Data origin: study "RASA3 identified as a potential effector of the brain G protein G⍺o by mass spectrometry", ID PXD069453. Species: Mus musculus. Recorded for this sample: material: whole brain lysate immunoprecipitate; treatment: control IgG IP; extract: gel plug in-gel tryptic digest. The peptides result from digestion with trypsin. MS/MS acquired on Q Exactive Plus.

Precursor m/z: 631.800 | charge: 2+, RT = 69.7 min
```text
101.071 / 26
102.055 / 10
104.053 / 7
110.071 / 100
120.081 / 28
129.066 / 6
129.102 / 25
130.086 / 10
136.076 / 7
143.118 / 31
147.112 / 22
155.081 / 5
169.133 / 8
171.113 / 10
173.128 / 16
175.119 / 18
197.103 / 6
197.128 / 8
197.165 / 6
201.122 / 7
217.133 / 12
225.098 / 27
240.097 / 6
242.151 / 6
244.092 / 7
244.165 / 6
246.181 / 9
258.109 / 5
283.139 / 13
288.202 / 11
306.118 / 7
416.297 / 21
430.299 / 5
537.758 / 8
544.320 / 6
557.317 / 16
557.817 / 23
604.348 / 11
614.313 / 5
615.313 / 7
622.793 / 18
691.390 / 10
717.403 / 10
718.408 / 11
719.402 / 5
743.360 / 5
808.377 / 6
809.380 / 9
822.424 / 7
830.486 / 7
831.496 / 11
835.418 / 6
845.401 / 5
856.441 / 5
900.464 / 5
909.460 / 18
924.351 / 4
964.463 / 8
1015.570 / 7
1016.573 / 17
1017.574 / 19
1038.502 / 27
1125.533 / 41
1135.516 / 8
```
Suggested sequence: HSESMFALQGR
Match confidence: confident, 99%
PTMs: none
Calculated mass: 1261.5874 Da
Share of listed intensity explained: 42%
Bond coverage: 7 of 10
Taxon: Mus musculus
Order taken from the database: A7-G10
Explained peaks:
```text
101.071 / 26 (imm(Q))
102.055 / 10 (imm(E))
104.053 / 7 (imm(M))
110.071 / 100 (imm(H))
120.081 / 28 (imm(F))
129.066 / 6 (unknown)
129.102 / 25 (unknown)
130.086 / 10 (unknown)
136.076 / 7 (unknown)
143.118 / 31 (unknown)
147.112 / 22 (unknown)
155.081 / 5 (unknown)
169.133 / 8 (unknown)
171.113 / 10 (unknown)
173.128 / 16 (unknown)
175.119 / 18 (y1)
197.103 / 6 (a2)
197.128 / 8 (unknown)
197.165 / 6 (unknown)
201.122 / 7 (unknown)
217.133 / 12 (unknown)
225.098 / 27 (b2)
240.097 / 6 (unknown)
242.151 / 6 (unknown)
244.092 / 7 (unknown)
244.165 / 6 (unknown)
246.181 / 9 (unknown)
258.109 / 5 (unknown)
283.139 / 13 (unknown)
288.202 / 11 (unknown)
306.118 / 7 (unknown)
416.297 / 21 (unknown)
430.299 / 5 (unknown)
537.758 / 8 (unknown)
544.320 / 6 (y5)
557.317 / 16 (unknown)
557.817 / 23 (unknown)
604.348 / 11 (unknown)
614.313 / 5 (unknown)
615.313 / 7 (unknown)
622.793 / 18 (parent-H2O^2)
691.390 / 10 (y6)
717.403 / 10 (unknown)
718.408 / 11 (unknown)
719.402 / 5 (unknown)
743.360 / 5 (unknown)
808.377 / 6 (unknown)
809.380 / 9 (unknown)
822.424 / 7 (y7)
830.486 / 7 (unknown)
831.496 / 11 (unknown)
835.418 / 6 (unknown)
845.401 / 5 (unknown)
856.441 / 5 (unknown)
900.464 / 5 (unknown)
909.460 / 18 (y8)
924.351 / 4 (unknown)
964.463 / 8 (unknown)
1015.570 / 7 (unknown)
1016.573 / 17 (unknown)
1017.574 / 19 (unknown)
1038.502 / 27 (y9)
1125.533 / 41 (y10)
1135.516 / 8 (unknown)
```